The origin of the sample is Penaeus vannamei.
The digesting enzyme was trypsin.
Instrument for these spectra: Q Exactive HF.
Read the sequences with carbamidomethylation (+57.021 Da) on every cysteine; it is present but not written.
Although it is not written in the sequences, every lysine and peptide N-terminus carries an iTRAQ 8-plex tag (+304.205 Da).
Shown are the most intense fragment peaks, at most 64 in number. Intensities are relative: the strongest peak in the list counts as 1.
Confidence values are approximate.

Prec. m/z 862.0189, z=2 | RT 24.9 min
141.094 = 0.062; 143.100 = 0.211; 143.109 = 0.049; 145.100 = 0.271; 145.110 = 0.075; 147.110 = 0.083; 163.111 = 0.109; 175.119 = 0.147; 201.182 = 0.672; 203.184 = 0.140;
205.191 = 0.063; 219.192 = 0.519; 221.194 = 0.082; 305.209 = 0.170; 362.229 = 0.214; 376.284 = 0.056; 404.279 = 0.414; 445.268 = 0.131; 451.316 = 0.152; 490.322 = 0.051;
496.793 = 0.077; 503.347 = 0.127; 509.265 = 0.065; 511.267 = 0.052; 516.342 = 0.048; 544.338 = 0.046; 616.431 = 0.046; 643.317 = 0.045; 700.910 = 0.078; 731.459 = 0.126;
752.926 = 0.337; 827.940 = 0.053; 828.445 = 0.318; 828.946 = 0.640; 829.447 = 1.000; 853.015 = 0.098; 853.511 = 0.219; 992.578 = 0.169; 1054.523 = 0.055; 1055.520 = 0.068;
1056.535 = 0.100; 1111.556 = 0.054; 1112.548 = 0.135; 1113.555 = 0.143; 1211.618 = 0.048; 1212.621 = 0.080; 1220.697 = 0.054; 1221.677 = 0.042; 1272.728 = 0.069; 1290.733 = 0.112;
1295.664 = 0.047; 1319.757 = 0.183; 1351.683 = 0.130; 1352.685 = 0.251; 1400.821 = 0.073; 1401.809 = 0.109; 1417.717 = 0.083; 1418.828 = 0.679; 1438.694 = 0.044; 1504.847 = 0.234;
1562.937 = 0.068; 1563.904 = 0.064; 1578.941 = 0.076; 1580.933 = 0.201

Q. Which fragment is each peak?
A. y1 +K at 451.316 | y5 at 992.578 | y5(2+) at 496.793 | y7 +LD at 1220.697 | y8 +V at 1319.757 | b1 +V at 404.279 | b2 +V at 503.347 | b3 +L at 616.431 | b4 +D at 731.459 | b8 at 1272.728 | a1 at 376.284 | parent-18(2+) at 853.015 | parent-17(2+) at 853.511

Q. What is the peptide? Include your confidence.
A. VVLDREQQK (confidence 0.99)

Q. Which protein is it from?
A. DE-cadherin (C7M84_013361, A0A423SWA2), residues 163 to 171.

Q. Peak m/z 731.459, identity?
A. The signal at m/z 731.459 corresponds to b4, namely the first 4 residues (VVLD), charge 1+.

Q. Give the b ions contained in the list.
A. b1, b2, b3, b4 and b8.

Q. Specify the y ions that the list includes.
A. y1, y5, y7 and y8.